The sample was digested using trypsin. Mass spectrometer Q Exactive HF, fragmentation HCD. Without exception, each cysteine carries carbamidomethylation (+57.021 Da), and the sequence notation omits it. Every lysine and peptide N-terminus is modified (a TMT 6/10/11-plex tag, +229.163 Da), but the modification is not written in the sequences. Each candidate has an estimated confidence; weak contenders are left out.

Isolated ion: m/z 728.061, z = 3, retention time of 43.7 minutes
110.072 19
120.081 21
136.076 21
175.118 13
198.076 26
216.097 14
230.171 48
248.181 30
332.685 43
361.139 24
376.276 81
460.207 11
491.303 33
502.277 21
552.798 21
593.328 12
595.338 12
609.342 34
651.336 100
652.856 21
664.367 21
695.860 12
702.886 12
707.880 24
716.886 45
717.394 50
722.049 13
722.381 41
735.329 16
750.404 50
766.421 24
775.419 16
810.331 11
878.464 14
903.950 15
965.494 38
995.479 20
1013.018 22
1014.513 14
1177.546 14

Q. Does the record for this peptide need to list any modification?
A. No, nothing to report.

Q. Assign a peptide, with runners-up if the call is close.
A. YRDPLETLSQVCDK
Match probability: 0.99

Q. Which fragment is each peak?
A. 136.076 = immonium Y; 216.097 = internal SQ; 230.171 = cleaved tag; 332.685 = b(3)^2+; 376.276 = y(1); 491.303 = y(2); 502.277 = b(6)^2+; 552.798 = b(7)^2+; 609.342 = b(8)^2+; 651.336 = y(3); 652.856 = b(9)^2+; 664.367 = b(3); 707.880 = b(10)-H2O^2+; 716.886 = b(10)^2+; 722.049 = precursor-H2O^3+; 722.381 = precursor-NH3^3+; 750.404 = y(4); 766.421 = b(11)^2+; 878.464 = y(5); 903.950 = b(13)^2+; 965.494 = y(6)

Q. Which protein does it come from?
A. Ac2-233 (Igtp, Q7TPJ1), residues 774 to 787 (other genes whose proteins hold it: 1).

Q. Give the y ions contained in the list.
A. y1, y2, y3, y4, y5 and y6.